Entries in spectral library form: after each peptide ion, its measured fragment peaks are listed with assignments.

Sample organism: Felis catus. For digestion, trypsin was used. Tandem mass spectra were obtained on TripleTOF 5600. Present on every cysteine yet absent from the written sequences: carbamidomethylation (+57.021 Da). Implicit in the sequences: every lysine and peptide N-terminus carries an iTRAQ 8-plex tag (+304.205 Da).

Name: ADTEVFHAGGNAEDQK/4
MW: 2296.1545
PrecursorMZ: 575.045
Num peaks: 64
102.057 19 Imm-E
110.071 69 Imm-H
139.081 14
145.101 17
147.110 14
149.117 16
159.094 13
160.090 21
162.095 30
163.105 21
171.078 16
201.180 65
203.187 21
205.193 14
209.108 18
219.193 54
221.203 21
223.203 23
227.068 14
244.092 19
277.184 17
285.136 23 int FH
305.208 23
344.171 23
356.174 15 int FHA
371.167 16
376.253 49 b1
437.182 17
451.313 100 y1
451.341 14
490.276 17
491.262 21
491.284 45 b2
552.767 16
561.370 14 y2-H2O
562.352 70 y2-NH3
579.375 32 y2
584.261 16
588.309 21 b8++
592.327 23 b3
645.312 19
645.341 21 b10++
693.354 19 b11-H2O++
694.382 23
694.415 20 y3
702.325 34
702.356 26 b11++
702.845 23
703.377 23
721.339 37
721.372 80 b4
792.439 19
802.400 16 b13++
820.395 19
820.438 88 b5
820.470 19
967.498 84 b6
968.474 15
1099.482 14
1104.571 41 b7
1232.641 31 b9
1358.687 16
1375.690 34
1474.705 27 b12
Confidence in the match: secure, 99%

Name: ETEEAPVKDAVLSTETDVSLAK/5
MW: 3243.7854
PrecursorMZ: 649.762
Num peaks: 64
102.057 15
130.050 8
139.087 12
141.094 15
143.101 8
143.111 15
145.103 25
147.109 12
149.117 13
158.044 9
169.133 13
171.075 11
173.129 13 int LS-CO
185.128 8 int LA
187.107 9 int VS
201.124 12 int LS
201.183 52
203.106 9
203.186 23
205.191 22
213.085 14
219.195 37
221.195 19
223.201 14
231.100 17
256.166 10
259.095 9
273.071 8
286.145 8
300.119 10
305.210 26 tag ion
388.096 10
434.253 66 b1
451.315 80 y1
501.188 10
517.276 10
517.299 13 b2-H2O
522.348 100 y2
522.377 18
535.304 25 b2
629.430 11 int PVK
635.431 17 y3
646.328 8 b3-H2O
647.402 9 int VKD
664.344 62 b3
718.443 9 int VKDA
722.456 25
722.490 15
744.455 42 int PVKD
765.384 18
793.370 63
793.401 43 b4
815.474 12
815.483 10
815.500 16
846.412 9 b5-H2O
864.424 66 b5
914.562 13 int PVKDAV
1027.639 9
1060.542 8 b7
1491.856 10
1607.892 17 b9
1678.908 28 b10
1777.994 16 b11
Confidence in the match: secure, 99%

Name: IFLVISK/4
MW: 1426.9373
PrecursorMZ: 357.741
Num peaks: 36
103.052 42
104.055 42
143.104 58
145.107 63
147.112 67
153.108 95
159.087 100
163.112 42
185.167 52
201.182 92
203.179 50
205.191 96
219.189 83
233.094 42
233.173 67
270.133 50
304.227 67
305.191 33
305.215 71 tag ion
362.224 67
390.298 58 a1
416.282 25
417.292 42
418.280 92
418.313 100
450.318 25
451.326 100 y1
509.302 42
519.330 25
537.360 42 a2
538.345 92 y2
564.375 42
565.346 67
565.375 58 b2
566.316 33
651.435 25 y3
Confidence in the match: probable, 95%

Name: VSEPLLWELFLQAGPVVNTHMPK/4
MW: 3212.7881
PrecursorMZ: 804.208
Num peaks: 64
110.072 10 Imm-H
130.068 13
143.101 10
145.103 10
155.080 12 int GP
159.090 64 Imm-W
172.101 11
200.103 10 int QA
201.184 17
205.192 10
219.191 14
233.168 10
242.144 9
243.133 11 int EL
254.148 13 int GPV
299.100 17
305.205 16
305.219 12
309.158 11
316.129 13 int WE
325.225 13
353.163 10
376.267 12
389.215 11 int FLQ
404.278 14 b1
404.297 13
408.231 13
429.217 17
436.221 14
451.310 24 y1
473.294 14 b2-H2O
510.305 11 int PLLW
535.284 11
548.364 100 y2
548.389 23
574.366 10
602.323 12
602.348 11 b3-H2O
620.329 19
620.360 40 b3
620.396 14
648.357 9
679.388 10
679.420 22 y3
802.510 13
816.468 21 y4
830.492 77 b5
831.474 15
831.519 11
915.557 9
942.579 10
943.533 13
943.571 72 b6
943.599 47
944.559 12
1014.518 11 y6-NH3
1031.536 10
1129.636 13 b7
1130.607 16 y7
1258.637 15
1258.680 11
1258.710 27 b8
1258.746 14
1383.780 17 y10
Confidence in the match: secure, 99%